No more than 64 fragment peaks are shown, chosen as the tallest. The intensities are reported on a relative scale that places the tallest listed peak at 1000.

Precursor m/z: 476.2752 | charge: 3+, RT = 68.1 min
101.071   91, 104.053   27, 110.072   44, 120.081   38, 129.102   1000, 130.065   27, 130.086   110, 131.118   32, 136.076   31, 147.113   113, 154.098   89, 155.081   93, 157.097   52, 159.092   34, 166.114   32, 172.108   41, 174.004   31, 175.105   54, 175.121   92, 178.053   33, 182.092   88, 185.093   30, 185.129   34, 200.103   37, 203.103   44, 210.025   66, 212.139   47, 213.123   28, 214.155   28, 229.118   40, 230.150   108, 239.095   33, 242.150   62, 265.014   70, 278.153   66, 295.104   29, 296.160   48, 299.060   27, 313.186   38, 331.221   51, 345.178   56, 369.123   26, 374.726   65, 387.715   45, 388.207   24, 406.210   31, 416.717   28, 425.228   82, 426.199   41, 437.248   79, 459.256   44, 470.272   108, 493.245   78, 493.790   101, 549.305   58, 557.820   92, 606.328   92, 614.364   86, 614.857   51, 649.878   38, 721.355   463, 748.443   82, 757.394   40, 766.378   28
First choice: QALQLVSVQERR - secure
Modifications: none; Formula: C60H107N21O19; Calculated mass: 1425.8052 Da; Backbone bonds with an ion: 8 of 11; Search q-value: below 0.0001; Protein: Pentacotripeptide-repeat region of PRORP domain-containing protein (LtaPh_1809200, A0A640KFG6); Taxon: Leishmania tarentolae
Fragment assignments: 470.272 p-18^3+, 493.790 y_8^2+, 175.121 y_1, 557.820 y_9^2+, 101.071 a_1, 182.092 b_2-18, 614.364 y_10^2+, 437.248 y_7^2+, 549.305 y_9-17^2+, 331.221 y_2, 296.160 b_3-17, 387.715 y_6^2+, 172.108 a_2, 757.394 y_6-17, 649.878 y_11^2+, 313.186 b_3, 200.103 b_2, 166.114 y_2^2+

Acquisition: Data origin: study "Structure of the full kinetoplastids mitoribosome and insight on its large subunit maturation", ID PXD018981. Organisms in this study: Leishmania tarentolae and Trypanosoma cruzi cruzi. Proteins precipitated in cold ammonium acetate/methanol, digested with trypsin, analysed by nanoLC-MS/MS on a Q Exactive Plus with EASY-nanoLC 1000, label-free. Protein cleavage by trypsin. Fragmentation mode: HCD.